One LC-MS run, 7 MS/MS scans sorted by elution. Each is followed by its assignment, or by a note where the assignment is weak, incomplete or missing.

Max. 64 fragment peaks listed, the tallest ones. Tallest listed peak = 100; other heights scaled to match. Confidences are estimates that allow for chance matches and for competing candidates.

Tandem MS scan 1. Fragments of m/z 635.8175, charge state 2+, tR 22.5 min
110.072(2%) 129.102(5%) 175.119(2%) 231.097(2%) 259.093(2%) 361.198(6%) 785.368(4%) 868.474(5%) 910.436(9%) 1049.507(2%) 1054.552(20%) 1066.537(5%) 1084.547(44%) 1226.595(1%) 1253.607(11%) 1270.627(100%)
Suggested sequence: SEIRHTADRW
Conf.: 90%
Precursor mass error: -0.8 ppm | Organism: Homo sapiens
Identified fragments:
110.072 immonium H
361.198 y2
785.368 y6
910.436 b8
1049.507 b9-NH3
1054.552 y8
1066.537 b9
1270.627 p

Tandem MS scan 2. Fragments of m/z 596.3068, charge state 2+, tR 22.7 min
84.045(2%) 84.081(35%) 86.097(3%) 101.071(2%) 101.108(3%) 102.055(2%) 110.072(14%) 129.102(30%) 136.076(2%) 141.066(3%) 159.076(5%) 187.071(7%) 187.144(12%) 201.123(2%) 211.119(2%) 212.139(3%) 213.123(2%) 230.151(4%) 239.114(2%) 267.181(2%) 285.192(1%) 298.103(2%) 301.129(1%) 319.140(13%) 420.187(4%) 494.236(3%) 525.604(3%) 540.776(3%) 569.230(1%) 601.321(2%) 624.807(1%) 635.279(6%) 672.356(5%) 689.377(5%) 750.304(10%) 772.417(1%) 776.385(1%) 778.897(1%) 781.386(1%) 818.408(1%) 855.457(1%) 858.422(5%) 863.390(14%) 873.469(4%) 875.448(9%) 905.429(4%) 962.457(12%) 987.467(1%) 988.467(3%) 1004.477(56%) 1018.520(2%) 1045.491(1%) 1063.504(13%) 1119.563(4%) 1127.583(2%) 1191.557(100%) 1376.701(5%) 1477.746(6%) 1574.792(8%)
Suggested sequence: KTVIDSQTHY
Conf.: 99%
Precursor mass error: +4.9 ppm | Organism: Homo sapiens
Identified fragments:
84.045 immonium Q-NH3
84.081 immonium K-NH3
86.097 immonium L/I
101.071 immonium Q
101.108 a1
110.072 immonium H
136.076 immonium Y
212.139 b2-H2O
213.123 b2-NH3
230.151 b2
301.129 y2-H2O
319.140 y2
420.187 y3
635.279 y5
750.304 y6
772.417 b7
855.457 b8-H2O
863.390 y7
873.469 b8
962.457 y8
1045.491 y9-H2O
1063.504 y9

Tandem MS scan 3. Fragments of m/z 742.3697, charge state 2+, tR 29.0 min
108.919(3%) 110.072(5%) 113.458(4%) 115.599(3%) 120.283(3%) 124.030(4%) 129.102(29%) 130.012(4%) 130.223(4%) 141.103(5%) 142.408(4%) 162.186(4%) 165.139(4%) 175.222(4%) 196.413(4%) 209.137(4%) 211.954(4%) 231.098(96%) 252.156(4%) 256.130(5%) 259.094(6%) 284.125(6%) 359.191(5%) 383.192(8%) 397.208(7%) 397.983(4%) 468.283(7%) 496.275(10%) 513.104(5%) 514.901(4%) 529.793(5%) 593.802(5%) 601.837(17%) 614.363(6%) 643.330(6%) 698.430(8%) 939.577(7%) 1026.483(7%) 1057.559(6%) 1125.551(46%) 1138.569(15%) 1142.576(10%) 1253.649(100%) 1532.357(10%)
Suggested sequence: not identified

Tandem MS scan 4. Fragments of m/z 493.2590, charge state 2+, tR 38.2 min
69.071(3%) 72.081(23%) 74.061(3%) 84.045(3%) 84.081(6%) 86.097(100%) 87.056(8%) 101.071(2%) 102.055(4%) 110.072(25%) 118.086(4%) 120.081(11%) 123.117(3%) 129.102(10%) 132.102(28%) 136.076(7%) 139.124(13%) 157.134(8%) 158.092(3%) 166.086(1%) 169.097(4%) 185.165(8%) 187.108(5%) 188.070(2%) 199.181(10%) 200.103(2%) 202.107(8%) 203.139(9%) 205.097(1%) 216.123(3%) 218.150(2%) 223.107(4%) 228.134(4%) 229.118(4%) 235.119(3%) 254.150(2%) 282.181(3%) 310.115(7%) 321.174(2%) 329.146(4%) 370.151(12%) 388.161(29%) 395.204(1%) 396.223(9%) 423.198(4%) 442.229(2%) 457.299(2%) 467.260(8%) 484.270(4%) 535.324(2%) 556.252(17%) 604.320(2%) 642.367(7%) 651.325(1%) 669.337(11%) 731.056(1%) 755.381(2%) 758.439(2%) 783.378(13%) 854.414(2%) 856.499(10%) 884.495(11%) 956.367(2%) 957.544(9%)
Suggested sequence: SYHPALNAI
Conf.: 99%
Precursor mass error: +0.6 ppm | Organism: Homo sapiens
Identified fragments:
86.097 immonium L/I
87.056 immonium N
110.072 immonium H
132.102 y1
136.076 immonium Y
169.097 internal PA
203.139 y2
223.107 a2
228.134 internal LN
235.119 internal HP
282.181 internal PAL
370.151 b3-H2O
388.161 b3
396.223 internal PALN
467.260 internal PALNA
556.252 b5
651.325 b6-H2O
669.337 b6
755.381 a7
783.378 b7
854.414 b8

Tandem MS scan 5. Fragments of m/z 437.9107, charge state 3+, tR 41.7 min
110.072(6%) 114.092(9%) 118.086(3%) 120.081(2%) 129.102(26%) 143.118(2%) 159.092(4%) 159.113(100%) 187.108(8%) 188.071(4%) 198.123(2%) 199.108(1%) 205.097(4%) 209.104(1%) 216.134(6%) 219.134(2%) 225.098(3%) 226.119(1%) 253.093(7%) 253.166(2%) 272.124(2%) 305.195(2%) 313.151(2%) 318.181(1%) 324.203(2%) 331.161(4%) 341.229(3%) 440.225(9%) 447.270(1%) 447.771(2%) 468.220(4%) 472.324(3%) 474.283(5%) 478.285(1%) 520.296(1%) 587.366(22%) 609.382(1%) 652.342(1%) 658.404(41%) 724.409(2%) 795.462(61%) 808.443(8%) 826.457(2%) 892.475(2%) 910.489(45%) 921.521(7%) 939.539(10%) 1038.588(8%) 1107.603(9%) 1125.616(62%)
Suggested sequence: SVSKDHALRLW
Conf.: 99%
Precursor mass error: +0.6 ppm | Organism: Homo sapiens
Identified fragments:
110.072 immonium H
159.092 immonium W
159.113 a2
187.108 b2
198.123 internal SK-H2O
205.097 y1
209.104 internal HA
216.134 internal SK
225.098 internal DH-CO
253.093 internal DH
313.151 internal SKD-H2O
318.181 y2
331.161 internal SKD
341.229 internal ALR
468.220 internal SKDH
474.283 y3
478.285 internal HALR
587.366 y4
658.404 y5
795.462 y6
892.475 y7-H2O
910.489 y7
1038.588 y8
1107.603 y9-H2O
1125.616 y9

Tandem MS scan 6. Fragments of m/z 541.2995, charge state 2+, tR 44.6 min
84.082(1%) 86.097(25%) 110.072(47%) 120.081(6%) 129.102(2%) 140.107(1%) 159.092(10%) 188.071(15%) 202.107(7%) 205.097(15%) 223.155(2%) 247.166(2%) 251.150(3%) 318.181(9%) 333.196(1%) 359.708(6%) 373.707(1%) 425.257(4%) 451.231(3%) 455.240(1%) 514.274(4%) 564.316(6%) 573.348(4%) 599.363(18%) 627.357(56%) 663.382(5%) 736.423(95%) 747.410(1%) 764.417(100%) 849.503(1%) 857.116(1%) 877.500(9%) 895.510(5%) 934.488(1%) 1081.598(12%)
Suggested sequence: ASARAGIHLW
Conf.: 90%
Precursor mass error: +1.5 ppm | Organism: Homo sapiens
Identified fragments:
86.097 immonium L/I
110.072 immonium H
159.092 immonium W
205.097 y1
223.155 internal IH-CO
251.150 internal IH
318.181 y2
373.707 b8-H2O++
455.240 y3
514.274 b6
599.363 a7
627.357 b7
736.423 a8
764.417 b8
849.503 a9
877.500 b9

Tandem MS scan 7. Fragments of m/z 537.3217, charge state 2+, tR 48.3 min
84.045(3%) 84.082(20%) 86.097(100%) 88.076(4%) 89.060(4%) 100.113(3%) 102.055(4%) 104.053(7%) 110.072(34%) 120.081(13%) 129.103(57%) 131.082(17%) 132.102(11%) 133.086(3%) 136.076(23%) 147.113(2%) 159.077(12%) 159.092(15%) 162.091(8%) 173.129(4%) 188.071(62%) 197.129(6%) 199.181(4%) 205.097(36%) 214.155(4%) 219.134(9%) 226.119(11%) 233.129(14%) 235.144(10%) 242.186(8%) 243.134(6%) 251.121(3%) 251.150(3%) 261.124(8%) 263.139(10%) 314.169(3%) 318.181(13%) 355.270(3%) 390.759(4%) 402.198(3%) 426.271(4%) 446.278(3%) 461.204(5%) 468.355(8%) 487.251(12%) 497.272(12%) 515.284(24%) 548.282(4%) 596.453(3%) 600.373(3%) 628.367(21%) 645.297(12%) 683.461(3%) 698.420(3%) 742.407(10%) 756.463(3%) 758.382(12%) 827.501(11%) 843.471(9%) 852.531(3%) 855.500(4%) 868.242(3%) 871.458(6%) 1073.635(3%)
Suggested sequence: SADKLIKIW
Conf.: 99%
Precursor mass error: +0.7 ppm | Organism: Homo sapiens
Identified fragments:
84.082 immonium K-NH3
86.097 immonium L/I
131.082 a2
159.077 b2
159.092 immonium W
205.097 y1
318.181 y2
355.270 internal KLI
402.198 b4
426.271 b8-H2O++
446.278 y3
468.355 internal LIKI
497.272 b5-H2O
515.284 b5
600.373 a6
628.367 b6
756.463 b7
1073.635 p

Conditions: Species of origin: Homo sapiens. Sample conditions: material: ovarian tumor tissue; clinical group: high-grade serous ovarian carcinoma; extract: MHC class I immunoprecipitated peptides (W6/32). The workflow contained no protease digestion step. Instrument = Q Exactive HF.